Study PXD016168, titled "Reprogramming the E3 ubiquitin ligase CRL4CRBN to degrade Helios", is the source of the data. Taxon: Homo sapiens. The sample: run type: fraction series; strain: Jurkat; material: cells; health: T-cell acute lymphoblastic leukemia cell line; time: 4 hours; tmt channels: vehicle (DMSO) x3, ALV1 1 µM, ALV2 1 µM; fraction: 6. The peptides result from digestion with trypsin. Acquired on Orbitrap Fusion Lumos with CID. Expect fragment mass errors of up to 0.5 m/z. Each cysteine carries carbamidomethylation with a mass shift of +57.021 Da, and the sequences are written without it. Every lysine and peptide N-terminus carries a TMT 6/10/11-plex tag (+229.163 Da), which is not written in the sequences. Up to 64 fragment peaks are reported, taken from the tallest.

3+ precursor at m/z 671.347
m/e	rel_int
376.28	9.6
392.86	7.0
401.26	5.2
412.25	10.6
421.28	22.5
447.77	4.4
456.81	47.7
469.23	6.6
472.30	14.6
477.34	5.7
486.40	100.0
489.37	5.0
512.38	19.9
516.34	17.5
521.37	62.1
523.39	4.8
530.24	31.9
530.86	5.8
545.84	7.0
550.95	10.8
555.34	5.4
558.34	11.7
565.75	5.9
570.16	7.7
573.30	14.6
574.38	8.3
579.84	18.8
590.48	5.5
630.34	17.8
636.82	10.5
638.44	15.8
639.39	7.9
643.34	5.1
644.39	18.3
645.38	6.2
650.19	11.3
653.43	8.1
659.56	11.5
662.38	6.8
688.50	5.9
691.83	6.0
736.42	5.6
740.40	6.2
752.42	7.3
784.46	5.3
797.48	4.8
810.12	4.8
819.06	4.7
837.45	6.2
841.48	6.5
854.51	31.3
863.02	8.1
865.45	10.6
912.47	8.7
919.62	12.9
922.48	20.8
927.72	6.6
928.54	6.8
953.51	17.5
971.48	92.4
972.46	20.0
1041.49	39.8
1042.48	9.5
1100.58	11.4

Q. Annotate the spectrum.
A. [(486.40, "y(9)++"), (971.48, "y(9)"), (521.37, "b(11)++"), (456.81, "b(10)++"), (1041.49, "b(11)"), (972.46, "y(9) isotope"), (512.38, "b(11)-H2O++"), (630.34, "b(6)"), (953.51, "y(9)-H2O"), (472.30, "y(4) or b(4)"), (573.30, "b(5) or y(5)"), (919.62, "b(19)++"), (1100.58, "y(10)"), (550.95, "y(10)++"), (1042.48, "b(11) isotope"), (912.47, "b(10)"), (863.02, "b(18)++"), (841.48, "b(9)"), (691.83, "y(14)++"), (688.50, "y(6)"), (784.46, "b(8)"), (643.34, "y(13)++"), (447.77, "b(10)-H2O++")]

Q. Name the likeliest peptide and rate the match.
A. GGGATGPGGAEPGEDTALLR - 0.99

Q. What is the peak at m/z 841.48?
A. For m/z 841.48, the assignment is b(9): the first 9 residues (GGGATGPGG), charge 1+.